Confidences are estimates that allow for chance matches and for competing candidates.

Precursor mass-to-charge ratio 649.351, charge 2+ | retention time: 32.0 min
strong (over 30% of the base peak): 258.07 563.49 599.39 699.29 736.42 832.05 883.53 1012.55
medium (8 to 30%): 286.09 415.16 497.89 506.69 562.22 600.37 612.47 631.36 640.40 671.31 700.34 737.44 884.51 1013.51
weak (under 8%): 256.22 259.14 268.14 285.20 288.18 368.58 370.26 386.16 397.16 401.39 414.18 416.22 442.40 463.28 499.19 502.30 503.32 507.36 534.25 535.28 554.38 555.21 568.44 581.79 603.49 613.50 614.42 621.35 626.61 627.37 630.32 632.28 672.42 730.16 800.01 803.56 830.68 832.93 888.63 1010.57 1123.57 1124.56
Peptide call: [+57.0215]-DIEFHPTILR, probability 65%; alternatively D[+57.0215]IEFHPTILR, probability 20%
The site of the modification is ambiguous.
From protein: Putative L-lactate dehydrogenase (lldD, P9WND5)
Residues: 75-84
Species: Mycobacterium tuberculosis
What each peak is, taking the likeliest candidate: 258.07 = a(2); 268.14 = b(2)-H2O; 286.09 = b(2); 288.18 = y(2); 397.16 = b(3)-H2O; 401.39 = y(3); 415.16 = b(3); 416.22 = b(3) 13C; 442.40 = y(7)^2; 497.89 = y(8)-H2O^2; 502.30 = y(4); 506.69 = y(8)^2; 534.25 = a(4); 562.22 = b(4); 563.49 = y(9)^2; 599.39 = y(5); 600.37 = y(5) 13C; 640.40 = p-H2O^2; 671.31 = a(5); 699.29 = b(5); 700.34 = b(5) 13C; 736.42 = y(6); 737.44 = y(6) 13C; 883.53 = y(7); 884.51 = y(7) 13C; 1010.57 = b(8); 1012.55 = y(8); 1013.51 = y(8) 13C; 1123.57 = b(9); 1124.56 = b(9) 13C

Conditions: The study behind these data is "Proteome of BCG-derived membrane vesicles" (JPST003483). The specimen is from Mycobacterium tuberculosis variant bovis BCG. Sample conditions: strain: BCG; material: membrane vesicles; extract: SDS-PAGE in-gel tryptic digest. The protein sample was treated with trypsin for digestion. The instrument was LTQ Orbitrap Velos Pro. Fragment m/z values are accurate only to about 0.5.